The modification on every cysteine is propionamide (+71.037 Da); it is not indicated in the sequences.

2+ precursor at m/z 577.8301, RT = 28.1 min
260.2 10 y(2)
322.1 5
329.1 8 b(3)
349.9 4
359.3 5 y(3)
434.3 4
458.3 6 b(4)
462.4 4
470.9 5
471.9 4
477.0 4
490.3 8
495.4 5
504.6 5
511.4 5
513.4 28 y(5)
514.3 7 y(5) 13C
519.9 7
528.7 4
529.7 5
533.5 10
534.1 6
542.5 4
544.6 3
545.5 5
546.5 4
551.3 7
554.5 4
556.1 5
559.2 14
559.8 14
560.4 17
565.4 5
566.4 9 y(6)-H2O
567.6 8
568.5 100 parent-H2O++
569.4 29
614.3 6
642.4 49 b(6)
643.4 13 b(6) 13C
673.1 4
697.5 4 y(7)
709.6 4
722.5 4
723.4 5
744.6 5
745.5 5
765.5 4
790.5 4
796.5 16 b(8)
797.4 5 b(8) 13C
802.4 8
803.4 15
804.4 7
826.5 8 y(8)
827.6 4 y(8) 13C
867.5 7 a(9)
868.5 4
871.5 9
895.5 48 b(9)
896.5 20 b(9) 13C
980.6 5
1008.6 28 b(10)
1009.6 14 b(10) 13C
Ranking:
1. RGDELAPGVLK [high]
Modifications: none
Calculated mass: 1153.6455 Da
Precursor error: +0.1 ppm
Backbone bonds with an ion: 6 of 10
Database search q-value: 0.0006
Order not shown by the fragments: R1-D3, L5-A6, P7-G8

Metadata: Recorded for this sample: run type: fraction series; organism: Methanosaeta and Candidatus Velamenicoccus archaeovorus (enrichment culture); material: cells; medium: methanogenic medium with limonene as carbon source; extract: 10 000 S pellet (10kS cells); fraction: gel slice 04. Protease: trypsin. Which instrument and fragmentation? LTQ Orbitrap Velos and CID. Low-resolution MS/MS; allow 0.5 m/z on fragment masses.